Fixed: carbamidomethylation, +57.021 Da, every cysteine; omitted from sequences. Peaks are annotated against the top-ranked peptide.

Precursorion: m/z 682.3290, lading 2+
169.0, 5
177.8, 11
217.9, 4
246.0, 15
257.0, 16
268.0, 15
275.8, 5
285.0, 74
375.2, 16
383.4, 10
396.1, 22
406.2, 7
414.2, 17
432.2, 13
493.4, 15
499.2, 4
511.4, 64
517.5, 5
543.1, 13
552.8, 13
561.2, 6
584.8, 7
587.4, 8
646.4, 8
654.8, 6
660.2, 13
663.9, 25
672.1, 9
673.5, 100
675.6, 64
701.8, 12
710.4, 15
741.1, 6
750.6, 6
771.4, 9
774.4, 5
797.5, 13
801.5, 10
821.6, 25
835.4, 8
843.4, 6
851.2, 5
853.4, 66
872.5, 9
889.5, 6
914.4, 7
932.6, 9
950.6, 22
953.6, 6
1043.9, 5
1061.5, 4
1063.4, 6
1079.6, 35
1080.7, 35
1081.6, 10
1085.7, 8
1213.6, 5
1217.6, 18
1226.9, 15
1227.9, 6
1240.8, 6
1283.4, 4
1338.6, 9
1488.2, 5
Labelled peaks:
246.0 → y2
257.0 → a2
285.0 → b2
396.1 → b3-18
414.2 → b3 or y4
493.4 → y5-18
511.4 → y5
543.1 → b4
673.5 → precursor-18(2+)
821.6 → y7
835.4 → b6-18
853.4 → b6
932.6 → y8-18 or b7-18
950.6 → y8 or b7
1061.5 → y9-18
1079.6 → y9
1217.6 → b10
1226.9 → y10
1227.9 → y10 iso1
Assignment: HFEEFYPPAVK [99%]
Elemental formula: C67H90N14O17
Theoretical neutral mass: 1362.6608 Da
Cleavages seen: 6 of 10
Protein: Sulfite reductase, dissimilatory-type, subunit beta (dsrB, A0A975GSN7)
Residues: 25-35
Organism: Desulfonema magnum

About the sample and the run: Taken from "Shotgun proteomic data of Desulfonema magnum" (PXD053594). The material is from Desulfonema magnum str. Montpellier. Conditions of this sample: material: cells; medium: propionate; extract: whole-cell lysate, in-solution tryptic digest (shotgun). Protease for the digest: trypsin. Tandem mass spectra were obtained on Bruker Daltonics amaZon series. Fragment m/z values are accurate only to about 0.5.